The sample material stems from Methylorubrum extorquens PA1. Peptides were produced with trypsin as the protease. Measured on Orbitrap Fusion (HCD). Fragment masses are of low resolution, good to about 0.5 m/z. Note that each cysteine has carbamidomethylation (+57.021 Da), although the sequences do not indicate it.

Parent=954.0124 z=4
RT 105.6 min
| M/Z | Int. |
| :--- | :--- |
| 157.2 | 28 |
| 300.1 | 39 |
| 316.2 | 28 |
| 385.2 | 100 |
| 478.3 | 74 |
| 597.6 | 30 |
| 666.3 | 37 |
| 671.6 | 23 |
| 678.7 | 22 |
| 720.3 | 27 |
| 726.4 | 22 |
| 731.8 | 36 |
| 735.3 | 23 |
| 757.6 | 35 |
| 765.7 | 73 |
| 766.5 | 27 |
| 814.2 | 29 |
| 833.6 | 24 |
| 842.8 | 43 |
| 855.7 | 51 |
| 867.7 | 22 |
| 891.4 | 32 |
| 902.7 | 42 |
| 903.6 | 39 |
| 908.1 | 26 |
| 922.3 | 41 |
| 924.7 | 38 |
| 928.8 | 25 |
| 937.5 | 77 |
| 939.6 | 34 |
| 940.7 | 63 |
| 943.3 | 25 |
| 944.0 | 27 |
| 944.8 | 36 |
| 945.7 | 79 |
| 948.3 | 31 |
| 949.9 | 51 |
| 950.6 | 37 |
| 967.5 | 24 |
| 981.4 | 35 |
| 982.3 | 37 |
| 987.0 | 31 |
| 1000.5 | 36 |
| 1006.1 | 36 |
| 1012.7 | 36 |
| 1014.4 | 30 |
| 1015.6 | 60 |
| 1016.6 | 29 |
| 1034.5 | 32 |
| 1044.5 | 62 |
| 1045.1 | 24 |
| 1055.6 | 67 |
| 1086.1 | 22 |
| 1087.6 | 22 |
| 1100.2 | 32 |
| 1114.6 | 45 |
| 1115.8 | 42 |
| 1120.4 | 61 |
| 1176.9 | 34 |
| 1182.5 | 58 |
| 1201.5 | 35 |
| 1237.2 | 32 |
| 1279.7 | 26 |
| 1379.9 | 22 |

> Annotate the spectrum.
478.3 -> y4; 1015.6 -> y9; 1114.6 -> y10; 1044.5 -> y19²⁺; 1279.7 -> y23²⁺; 891.4 -> y24³⁺; 1087.6 -> y29³⁺; 157.2 -> b1; 385.2 -> b3; 757.6 -> b13²⁺; 814.2 -> b14²⁺; 666.3 -> b18³⁺; 1055.6 -> b19²⁺; 867.7 -> b23³⁺; 949.9 -> precursor-H2O⁴⁺; 1016.6 -> y9 iso1

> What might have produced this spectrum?
1. (+43.01)-LIDAPPHNIKLEEIVAQANDFDLVVLHTSVPSFK: highly likely

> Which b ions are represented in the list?
b1, b3, b13, b14, b18, b19 and b23.